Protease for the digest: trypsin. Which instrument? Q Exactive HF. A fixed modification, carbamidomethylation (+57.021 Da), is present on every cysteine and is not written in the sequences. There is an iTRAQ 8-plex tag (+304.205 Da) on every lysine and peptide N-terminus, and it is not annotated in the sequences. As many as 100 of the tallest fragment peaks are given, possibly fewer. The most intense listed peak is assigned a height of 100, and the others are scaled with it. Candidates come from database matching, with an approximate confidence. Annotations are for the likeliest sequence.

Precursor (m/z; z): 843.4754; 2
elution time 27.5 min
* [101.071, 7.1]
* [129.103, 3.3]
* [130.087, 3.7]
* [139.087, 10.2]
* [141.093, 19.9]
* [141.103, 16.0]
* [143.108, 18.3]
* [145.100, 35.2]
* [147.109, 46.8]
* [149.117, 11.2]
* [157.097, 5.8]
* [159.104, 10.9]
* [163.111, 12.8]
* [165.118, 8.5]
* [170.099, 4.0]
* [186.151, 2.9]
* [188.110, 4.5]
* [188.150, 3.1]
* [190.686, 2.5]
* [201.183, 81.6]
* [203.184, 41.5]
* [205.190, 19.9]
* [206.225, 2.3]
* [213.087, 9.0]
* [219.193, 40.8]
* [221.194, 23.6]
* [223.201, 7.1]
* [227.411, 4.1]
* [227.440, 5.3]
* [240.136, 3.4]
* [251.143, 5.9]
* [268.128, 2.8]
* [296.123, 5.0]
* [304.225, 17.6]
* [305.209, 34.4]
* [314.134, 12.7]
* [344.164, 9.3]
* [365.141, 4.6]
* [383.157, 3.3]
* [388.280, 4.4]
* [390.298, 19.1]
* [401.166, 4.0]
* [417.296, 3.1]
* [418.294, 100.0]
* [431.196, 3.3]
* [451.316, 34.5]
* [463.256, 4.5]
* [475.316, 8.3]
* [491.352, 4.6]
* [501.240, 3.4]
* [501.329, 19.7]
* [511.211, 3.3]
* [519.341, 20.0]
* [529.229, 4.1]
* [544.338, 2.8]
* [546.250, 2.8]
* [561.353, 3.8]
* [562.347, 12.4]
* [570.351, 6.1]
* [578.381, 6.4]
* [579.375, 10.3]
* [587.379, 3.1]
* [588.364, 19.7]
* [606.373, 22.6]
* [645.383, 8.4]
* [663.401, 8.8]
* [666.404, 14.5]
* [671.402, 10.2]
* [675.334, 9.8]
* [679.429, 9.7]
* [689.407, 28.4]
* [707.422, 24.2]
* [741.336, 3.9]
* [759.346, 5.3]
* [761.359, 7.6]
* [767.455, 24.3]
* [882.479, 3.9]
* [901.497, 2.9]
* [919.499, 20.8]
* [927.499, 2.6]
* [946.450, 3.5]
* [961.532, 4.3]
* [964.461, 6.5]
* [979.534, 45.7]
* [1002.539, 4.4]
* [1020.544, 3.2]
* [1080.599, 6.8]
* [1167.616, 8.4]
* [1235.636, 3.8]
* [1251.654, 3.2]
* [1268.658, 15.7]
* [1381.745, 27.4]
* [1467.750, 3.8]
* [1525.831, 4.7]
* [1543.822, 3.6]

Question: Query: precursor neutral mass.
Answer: Applying (m/z − 1.00728) × 2 yields 1684.936 Da.

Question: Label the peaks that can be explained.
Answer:
418.294: b1
979.534: y6
451.316: y1
305.209: intact tag
689.407: b4-H2O
767.455: y4
707.422: b4
606.373: b3
919.499: b6
519.341: b2
501.329: b2-H2O
588.364: b3-H2O
390.298: a1
1268.658: y9
666.404: y3
314.134: internal-TPD
562.347: y2-NH3
579.375: y2
679.429: a4
1167.616: y8
101.071: imm. Q
578.381: a3
296.123: internal-TPD-H2O
491.352: a2
1002.539: b7-H2O
961.532: y6-H2O
401.166: internal-STPD
882.479: y5
1235.636: b9
1020.544: b7
901.497: b6-H2O

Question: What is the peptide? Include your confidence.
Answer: LTSTPDTSQK
Match confidence: 0.99